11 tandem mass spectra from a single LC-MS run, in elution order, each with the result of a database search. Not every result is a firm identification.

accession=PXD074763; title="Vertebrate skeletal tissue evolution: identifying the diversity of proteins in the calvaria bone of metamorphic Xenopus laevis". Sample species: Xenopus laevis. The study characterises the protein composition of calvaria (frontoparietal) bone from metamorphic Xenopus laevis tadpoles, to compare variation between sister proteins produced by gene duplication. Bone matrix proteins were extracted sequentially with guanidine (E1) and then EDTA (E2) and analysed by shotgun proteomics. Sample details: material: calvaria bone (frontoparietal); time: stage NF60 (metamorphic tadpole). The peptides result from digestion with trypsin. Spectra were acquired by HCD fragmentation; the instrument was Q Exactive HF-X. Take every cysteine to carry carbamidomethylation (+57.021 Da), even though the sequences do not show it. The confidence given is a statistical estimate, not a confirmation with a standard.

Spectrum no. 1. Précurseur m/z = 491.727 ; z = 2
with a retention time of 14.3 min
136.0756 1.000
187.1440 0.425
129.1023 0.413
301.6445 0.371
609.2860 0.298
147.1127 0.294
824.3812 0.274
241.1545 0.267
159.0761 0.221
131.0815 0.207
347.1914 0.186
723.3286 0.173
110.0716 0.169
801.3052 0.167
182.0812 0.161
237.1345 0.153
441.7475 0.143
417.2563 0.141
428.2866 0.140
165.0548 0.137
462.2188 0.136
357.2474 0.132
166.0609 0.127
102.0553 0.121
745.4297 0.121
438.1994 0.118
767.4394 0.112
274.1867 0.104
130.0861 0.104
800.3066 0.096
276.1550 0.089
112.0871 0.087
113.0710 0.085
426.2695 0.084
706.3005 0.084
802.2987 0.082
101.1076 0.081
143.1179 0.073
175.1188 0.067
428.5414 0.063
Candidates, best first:
- ASTNFDAEK | 99%
Bonds covered: 7 of 8
What each peak is: 147.1127 [y1] | 276.1550 [y2] | 347.1914 [y3] | 462.2188 [y4] | 609.2860 [y5] | 723.3286 [y6] | 824.3812 [y7] | 159.0761 [b2] | 129.1023 [y1-H2O] | 130.0861 [y1-NH3] | 706.3005 [y6-NH3] | 131.0815 [a2] | 101.1076 [immonium K] | 102.0553 [immonium E]

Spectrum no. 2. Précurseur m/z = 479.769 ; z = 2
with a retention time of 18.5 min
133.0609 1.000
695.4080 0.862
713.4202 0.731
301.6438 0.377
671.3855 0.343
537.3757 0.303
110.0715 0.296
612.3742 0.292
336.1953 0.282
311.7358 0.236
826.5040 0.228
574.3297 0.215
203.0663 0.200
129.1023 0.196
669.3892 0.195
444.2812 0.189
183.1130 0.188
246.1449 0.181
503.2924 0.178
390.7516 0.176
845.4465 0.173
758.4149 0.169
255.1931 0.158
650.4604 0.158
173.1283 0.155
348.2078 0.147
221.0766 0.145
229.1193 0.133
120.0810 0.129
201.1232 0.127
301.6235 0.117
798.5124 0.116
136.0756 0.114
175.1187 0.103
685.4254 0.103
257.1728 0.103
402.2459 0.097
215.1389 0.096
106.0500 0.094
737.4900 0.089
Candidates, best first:
- LSSPATGGLR | 99%
Bonds covered: 7 of 9
What each peak is: 175.1187 [y1] | 402.2459 [y4] | 503.2924 [y5] | 574.3297 [y6] | 671.3855 [y7] | 336.1953 [y7²⁺] | 758.4149 [y8] | 845.4465 [y9] | 201.1232 [b2] | 183.1130 [b2-H2O] | 173.1283 [a2]

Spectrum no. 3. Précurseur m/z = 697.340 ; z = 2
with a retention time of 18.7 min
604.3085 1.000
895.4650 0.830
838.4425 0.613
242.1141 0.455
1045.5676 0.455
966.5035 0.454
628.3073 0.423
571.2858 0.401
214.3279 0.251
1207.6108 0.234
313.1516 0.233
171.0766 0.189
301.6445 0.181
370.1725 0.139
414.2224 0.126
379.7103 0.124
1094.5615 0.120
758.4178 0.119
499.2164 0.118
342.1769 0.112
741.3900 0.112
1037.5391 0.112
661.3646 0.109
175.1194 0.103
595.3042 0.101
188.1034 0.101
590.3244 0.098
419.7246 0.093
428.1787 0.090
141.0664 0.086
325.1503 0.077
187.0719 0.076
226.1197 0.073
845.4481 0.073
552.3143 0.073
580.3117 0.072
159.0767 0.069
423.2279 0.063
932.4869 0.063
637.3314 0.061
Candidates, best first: unknown

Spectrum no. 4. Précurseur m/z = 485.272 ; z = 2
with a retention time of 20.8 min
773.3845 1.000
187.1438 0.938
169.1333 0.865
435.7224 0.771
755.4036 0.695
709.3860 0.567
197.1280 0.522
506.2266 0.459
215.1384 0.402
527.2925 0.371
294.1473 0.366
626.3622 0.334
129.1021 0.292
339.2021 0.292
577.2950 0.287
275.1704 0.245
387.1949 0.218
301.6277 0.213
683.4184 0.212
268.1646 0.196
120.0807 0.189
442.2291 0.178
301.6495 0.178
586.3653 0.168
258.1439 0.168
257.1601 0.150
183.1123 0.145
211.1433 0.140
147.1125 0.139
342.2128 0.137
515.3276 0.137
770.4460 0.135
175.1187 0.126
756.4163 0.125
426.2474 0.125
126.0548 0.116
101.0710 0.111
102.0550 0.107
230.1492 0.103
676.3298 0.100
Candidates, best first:
- TLEVTGPPR | 95%
Bonds covered: 5 of 8
What each peak is: 175.1187 [y1] | 426.2474 [y4] | 527.2925 [y5] | 626.3622 [y6] | 755.4036 [y7] | 215.1384 [b2] | 197.1280 [b2-H2O] | 187.1438 [a2] | 258.1439 [internal VTG] | 102.0550 [immonium E]

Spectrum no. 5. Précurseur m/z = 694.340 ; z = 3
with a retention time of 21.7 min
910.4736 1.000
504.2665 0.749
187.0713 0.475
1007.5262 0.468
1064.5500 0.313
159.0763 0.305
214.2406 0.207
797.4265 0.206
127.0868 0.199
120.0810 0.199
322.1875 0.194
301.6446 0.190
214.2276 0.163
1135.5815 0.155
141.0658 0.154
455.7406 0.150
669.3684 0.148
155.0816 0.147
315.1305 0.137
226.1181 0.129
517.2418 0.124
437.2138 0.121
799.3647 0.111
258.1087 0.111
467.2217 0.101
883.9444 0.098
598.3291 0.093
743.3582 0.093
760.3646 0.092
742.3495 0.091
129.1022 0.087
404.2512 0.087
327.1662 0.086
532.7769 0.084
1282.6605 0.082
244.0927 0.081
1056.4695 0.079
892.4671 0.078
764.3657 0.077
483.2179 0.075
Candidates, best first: unassigned

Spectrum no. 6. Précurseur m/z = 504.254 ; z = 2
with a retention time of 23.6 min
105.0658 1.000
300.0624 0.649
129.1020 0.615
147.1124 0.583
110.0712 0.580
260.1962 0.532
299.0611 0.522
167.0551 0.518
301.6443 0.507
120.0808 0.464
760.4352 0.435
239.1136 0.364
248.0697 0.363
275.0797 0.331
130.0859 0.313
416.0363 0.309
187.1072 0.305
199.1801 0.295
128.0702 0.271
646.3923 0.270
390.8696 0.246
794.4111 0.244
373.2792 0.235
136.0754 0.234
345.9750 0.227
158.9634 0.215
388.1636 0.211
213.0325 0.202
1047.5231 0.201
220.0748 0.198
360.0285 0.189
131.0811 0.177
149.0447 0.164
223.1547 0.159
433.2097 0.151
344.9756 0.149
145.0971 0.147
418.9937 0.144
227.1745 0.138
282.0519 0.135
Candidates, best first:
- SCNCLLLK | 90%
Bonds covered: 5 of 7
What each peak is: 147.1124 [y1] | 260.1962 [y2] | 373.2792 [y3] | 646.3923 [y5] | 760.4352 [y6] | 248.0697 [b2] | 129.1020 [y1-H2O] | 130.0859 [y1-NH3] | 220.0748 [a2] | 388.1636 [internal NCL]

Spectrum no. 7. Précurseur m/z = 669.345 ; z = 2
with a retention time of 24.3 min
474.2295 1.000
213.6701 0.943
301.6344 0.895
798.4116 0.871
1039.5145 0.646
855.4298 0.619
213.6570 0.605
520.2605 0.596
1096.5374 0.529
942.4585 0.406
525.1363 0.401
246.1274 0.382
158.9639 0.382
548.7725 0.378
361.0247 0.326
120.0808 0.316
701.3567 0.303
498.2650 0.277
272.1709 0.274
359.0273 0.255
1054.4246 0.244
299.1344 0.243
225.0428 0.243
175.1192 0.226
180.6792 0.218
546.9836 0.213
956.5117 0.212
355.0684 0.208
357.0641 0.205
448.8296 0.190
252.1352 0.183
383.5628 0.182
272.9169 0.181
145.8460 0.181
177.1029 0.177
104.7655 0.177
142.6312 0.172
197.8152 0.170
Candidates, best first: unknown

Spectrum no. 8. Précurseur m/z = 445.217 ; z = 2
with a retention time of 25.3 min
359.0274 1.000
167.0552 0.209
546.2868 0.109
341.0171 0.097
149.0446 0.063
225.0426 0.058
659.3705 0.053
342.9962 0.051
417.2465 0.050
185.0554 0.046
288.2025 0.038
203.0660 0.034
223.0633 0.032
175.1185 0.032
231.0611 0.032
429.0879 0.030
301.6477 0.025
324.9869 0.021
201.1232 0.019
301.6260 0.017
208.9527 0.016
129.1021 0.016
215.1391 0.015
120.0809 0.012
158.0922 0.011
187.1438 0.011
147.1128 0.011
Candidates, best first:
- DDLEELR | 90%
Bonds covered: 5 of 6
What each peak is: 175.1185 [y1] | 288.2025 [y2] | 417.2465 [y3] | 546.2868 [y4] | 659.3705 [y5] | 231.0611 [b2] | 158.0922 [y1-NH3] | 203.0660 [a2]

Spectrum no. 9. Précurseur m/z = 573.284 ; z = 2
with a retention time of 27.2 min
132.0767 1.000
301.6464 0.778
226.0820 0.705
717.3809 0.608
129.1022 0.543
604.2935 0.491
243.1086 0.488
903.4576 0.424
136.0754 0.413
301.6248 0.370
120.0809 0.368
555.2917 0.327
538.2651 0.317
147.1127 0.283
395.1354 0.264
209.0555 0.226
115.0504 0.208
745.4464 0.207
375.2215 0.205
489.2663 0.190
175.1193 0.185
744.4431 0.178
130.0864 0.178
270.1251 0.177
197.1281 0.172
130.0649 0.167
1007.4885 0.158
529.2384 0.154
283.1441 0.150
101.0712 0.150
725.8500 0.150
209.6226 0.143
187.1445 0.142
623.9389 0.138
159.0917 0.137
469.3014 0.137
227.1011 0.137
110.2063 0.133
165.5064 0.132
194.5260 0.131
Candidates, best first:
- NQWIDNVEK | 98%
Bonds covered: 6 of 8
What each peak is: 147.1127 [y1] | 375.2215 [y3] | 489.2663 [y4] | 604.2935 [y5] | 717.3809 [y6] | 903.4576 [y7] | 243.1086 [b2] | 129.1022 [y1-H2O] | 130.0864 [y1-NH3] | 226.0820 [b2-NH3] | 529.2384 [internal WIDN] | 101.0712 [immonium Q] | 159.0917 [immonium W]

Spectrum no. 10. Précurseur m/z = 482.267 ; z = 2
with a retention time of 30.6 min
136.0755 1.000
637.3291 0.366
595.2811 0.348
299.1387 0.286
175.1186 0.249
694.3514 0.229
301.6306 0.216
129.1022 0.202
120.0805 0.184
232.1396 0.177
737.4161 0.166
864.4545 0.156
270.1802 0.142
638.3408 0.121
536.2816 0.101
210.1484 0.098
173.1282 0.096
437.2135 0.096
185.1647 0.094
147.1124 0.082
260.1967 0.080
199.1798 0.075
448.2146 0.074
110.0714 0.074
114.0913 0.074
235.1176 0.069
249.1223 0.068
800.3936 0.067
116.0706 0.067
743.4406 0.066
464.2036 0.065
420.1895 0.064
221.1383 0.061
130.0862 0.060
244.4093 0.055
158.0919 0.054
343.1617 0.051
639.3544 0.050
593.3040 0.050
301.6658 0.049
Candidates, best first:
- VGIVFTDGR | 95%
Bonds covered: 6 of 8
What each peak is: 175.1186 [y1] | 232.1396 [y2] | 448.2146 [y4] | 595.2811 [y5] | 694.3514 [y6] | 864.4545 [y8] | 270.1802 [b3] | 158.0919 [y1-NH3] | 129.1022 [a2] | 120.0805 [immonium F]

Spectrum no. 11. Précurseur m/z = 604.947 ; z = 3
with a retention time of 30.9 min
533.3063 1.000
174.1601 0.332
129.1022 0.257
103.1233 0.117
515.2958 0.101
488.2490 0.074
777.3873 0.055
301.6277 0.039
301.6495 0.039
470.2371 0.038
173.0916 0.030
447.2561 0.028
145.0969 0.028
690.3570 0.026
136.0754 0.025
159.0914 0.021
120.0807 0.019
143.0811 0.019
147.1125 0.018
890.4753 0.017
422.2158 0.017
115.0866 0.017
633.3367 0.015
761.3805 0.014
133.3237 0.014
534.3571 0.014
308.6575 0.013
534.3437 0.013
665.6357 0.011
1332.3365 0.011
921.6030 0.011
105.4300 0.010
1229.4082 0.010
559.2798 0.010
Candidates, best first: no confident match